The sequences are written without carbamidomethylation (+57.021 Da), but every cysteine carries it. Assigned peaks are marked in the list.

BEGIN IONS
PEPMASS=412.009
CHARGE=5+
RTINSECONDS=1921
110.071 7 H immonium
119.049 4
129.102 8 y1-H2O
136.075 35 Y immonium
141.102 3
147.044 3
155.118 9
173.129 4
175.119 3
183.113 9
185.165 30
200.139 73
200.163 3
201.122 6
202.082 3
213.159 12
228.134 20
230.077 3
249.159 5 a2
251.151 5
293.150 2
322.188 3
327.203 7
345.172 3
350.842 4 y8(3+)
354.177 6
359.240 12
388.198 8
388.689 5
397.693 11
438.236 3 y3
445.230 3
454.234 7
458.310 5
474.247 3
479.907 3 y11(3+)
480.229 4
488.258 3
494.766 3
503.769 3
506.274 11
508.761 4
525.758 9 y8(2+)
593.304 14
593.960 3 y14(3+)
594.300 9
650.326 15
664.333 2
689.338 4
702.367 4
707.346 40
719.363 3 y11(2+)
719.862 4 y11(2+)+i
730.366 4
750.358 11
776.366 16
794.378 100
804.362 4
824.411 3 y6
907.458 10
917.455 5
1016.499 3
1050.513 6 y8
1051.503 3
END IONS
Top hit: YLDNIHLHPEEEKYQK
Probability: 0.90
Modifications: none; Calculated monoisotopic mass: 2055.0062 Da; Bond coverage: 5 of 15; Protein match: UBX domain protein 6 (Ubxn6, A0A0G2K012); Protein's organism: Rattus norvegicus

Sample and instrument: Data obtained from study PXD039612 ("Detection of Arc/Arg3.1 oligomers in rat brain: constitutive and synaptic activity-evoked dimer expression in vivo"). Organism of origin: Rattus norvegicus. Proteolysis was carried out with trypsin. For these measurements the instrument was Orbitrap Exploris 480 and fragmentation was done by HCD.